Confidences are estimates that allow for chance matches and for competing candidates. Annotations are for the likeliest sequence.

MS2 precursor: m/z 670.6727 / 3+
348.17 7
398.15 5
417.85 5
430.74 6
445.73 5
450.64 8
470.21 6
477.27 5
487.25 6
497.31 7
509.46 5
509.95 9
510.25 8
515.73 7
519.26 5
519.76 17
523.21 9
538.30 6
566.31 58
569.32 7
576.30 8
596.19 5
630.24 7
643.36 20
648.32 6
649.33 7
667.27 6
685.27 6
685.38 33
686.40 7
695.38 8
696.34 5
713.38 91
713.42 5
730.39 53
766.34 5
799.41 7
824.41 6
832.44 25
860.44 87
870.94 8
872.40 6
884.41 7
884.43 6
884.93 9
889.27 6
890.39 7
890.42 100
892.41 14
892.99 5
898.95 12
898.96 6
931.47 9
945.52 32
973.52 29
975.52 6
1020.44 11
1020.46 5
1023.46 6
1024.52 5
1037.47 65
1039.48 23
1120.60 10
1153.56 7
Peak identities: 510.25 -> y(8)-H2O++, 519.26 -> y(8)++, 566.31 -> b(5), 643.36 -> y(5), 649.33 -> y(10)++, 685.38 -> a(6), 695.38 -> b(6)-H2O, 696.34 -> b(6)-NH3, 713.38 -> b(6), 730.39 -> y(6), 860.44 -> b(7), 872.40 -> y(7)-H2O, 890.42 -> y(7), 898.95 -> y(15)++, 973.52 -> b(8), 1020.46 -> y(8)-NH3, 1037.47 -> y(8), 1120.60 -> b(9)
Top candidate: (+57.02)-RPPSAFFLFC(+57.02)SENRPK
Certainty: 0.80
Also possible: none

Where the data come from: Sample: Mus musculus. The study asks which proteins interact with or lie close to the radial spoke 3 protein CFAP91 in mouse testis and sperm. Testis lysates from wild-type mice and from Cfap91 knockout mice rescued with a CFAP91-BioID2-3xFLAG transgene were immunoprecipitated with anti-FLAG. Sperm from the same genotypes were biotin-labelled and streptavidin pull-downs were analysed by LC-MS/MS. Cleaved with trypsin.